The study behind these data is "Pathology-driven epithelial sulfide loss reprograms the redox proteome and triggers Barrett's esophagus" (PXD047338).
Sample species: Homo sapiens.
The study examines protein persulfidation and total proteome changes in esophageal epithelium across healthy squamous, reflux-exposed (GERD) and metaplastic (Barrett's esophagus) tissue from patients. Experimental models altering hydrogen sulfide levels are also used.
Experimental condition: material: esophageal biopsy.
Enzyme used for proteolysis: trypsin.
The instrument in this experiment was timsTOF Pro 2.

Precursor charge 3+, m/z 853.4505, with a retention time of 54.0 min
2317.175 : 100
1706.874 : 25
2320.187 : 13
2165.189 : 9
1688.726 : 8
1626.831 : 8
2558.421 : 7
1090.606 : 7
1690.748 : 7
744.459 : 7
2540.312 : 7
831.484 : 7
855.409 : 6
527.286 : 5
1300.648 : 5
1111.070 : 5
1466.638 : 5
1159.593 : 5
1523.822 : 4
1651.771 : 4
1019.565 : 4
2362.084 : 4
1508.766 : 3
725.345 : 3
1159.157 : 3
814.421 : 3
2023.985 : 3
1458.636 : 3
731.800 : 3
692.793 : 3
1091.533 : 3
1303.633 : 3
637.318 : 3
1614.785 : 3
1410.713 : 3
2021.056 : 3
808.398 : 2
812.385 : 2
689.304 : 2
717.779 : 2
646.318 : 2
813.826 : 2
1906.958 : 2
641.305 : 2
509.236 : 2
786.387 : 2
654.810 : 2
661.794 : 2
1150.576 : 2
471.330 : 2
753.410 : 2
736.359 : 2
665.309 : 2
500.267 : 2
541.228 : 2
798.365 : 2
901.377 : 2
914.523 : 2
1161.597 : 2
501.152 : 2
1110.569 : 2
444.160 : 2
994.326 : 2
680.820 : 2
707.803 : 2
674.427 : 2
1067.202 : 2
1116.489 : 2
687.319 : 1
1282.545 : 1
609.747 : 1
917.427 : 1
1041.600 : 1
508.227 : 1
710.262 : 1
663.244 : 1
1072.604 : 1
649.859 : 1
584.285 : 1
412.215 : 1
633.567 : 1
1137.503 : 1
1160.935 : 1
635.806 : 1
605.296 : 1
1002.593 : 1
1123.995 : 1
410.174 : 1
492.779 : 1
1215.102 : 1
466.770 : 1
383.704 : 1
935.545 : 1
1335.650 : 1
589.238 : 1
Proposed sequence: LQPGGSLNANTSNTIASTSATTPVKK
Match confidence: highly likely
Mods: none
Calculated monoisotopic mass: 2557.3348 Da
Matched intensity: 36%
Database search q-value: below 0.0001
Species: Homo sapiens
Neutral mass: 2557.330 Da
Order not shown by the fragments: L1-Q2, G4-T11, S12-I15, A20-T22, P23-K26
Peak annotations: 2317.18 y(24) | 1090.61 y(11) | 744.46 y(7) | 831.48 y(8) | 1019.57 y(10) | 1150.58 y(24)-NH3(2+) | 471.33 y(4) | 753.41 y(15)(2+) | 914.52 y(9)-H2O | 1110.57 y(23)(2+) | 1072.60 y(11)-H2O | 412.22 PGGSL internal | 466.77 y(9)(2+)